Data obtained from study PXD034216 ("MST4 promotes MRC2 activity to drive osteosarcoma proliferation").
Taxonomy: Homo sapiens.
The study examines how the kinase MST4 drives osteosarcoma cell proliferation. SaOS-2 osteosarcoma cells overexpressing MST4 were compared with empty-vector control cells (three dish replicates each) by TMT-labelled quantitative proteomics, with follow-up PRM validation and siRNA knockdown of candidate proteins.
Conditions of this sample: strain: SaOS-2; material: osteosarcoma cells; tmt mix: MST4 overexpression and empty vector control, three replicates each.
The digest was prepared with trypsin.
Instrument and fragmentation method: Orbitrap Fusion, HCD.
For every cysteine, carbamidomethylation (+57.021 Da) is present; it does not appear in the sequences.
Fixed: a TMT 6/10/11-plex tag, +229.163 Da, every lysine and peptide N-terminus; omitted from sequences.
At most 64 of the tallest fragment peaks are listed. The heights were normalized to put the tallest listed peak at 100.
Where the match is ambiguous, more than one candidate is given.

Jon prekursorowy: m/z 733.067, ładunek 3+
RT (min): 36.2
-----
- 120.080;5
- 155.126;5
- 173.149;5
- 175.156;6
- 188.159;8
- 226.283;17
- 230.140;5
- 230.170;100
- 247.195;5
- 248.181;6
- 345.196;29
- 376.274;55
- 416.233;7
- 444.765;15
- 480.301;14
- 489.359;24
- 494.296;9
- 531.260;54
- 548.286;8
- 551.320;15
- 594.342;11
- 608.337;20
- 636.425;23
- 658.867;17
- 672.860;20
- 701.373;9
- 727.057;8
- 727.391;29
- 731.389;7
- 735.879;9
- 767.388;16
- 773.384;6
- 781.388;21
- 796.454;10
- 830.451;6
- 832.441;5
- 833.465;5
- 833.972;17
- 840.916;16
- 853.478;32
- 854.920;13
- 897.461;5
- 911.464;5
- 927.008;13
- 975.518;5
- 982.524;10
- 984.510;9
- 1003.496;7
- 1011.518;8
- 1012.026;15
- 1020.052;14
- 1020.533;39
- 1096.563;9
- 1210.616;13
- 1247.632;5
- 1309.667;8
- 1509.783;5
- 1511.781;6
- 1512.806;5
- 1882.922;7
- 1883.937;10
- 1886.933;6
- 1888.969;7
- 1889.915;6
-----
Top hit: DADKVNNEGCFIK, 99%
Chemical formula: C87[13C]12H160N21[15N]3O29S
Monoisotopic mass: 2196.1817 Da
Bonds covered: 12 of 12
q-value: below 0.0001
Protein match: Tetraspanin-6 (TSPAN6, O43657)
Observed mass: 2196.179 Da
Peaks accounted for: F immonium 120.080; whole tag 230.170; b1 345.196; y1 376.274; b2 416.233; b4^2 444.765; y2 489.359; b5^2 494.296; b3 531.260; b6^2 551.320; b7^2 608.337; y3 636.425; b8^2 672.860; b9^2 701.373; prec-H2O^3 727.057; prec-NH3^3 727.391; b10^2 781.388; y4 796.454; y10^2 833.972; y5 853.478; b11^2 854.920; b12^2 911.464; y12^2 927.008; y6 982.524; y7 1096.563; y8 1210.616; y9 1309.667